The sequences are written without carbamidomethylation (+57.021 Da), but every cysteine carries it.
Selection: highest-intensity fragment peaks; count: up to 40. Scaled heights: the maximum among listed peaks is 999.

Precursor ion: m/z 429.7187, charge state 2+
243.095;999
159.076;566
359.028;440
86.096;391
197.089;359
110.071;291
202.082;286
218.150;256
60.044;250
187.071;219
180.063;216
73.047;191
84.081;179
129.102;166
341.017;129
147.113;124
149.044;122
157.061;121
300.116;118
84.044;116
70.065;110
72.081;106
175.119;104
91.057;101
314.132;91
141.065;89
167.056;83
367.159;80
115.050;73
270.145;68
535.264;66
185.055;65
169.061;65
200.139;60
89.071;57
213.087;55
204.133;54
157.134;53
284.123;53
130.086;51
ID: SNLNPDAK (fairly high)
PTMs: none; Molecular formula: C35H59N11O14; Mass error: -1.7 ppm; Cleavages seen: 3 of 7; Protein: Polyadenylate-binding protein-interacting protein 2B (PAIP2B, Q9ULR5); Residues: 108-115; Taxon: Homo sapiens; Measured neutral mass: 857.423 Da; Order not shown by the fragments: S1-N2, L3-D6
Peak labels:
a1+	60.044
P immonium	70.065
K-NH3 immonium	84.081
L/I immonium	86.096
y1-H2O+	129.102
y1-NH3+	130.086
y1+	147.113
b2-NH3+	185.055
y2-H2O+	200.139
b2+	202.082
y2+	218.150
int. PDA	284.123

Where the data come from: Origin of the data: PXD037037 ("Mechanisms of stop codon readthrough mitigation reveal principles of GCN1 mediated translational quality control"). The study covers Caenorhabditis elegans and Homo sapiens. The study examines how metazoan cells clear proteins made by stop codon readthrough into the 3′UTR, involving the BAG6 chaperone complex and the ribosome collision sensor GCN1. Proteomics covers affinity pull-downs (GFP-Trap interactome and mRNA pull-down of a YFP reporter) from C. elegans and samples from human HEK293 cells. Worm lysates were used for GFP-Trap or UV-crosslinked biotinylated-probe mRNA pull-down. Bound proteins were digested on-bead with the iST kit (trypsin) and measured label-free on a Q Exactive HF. Peptides were generated by digestion with trypsin. The instrument was Q Exactive HF, and the fragmentation method was HCD.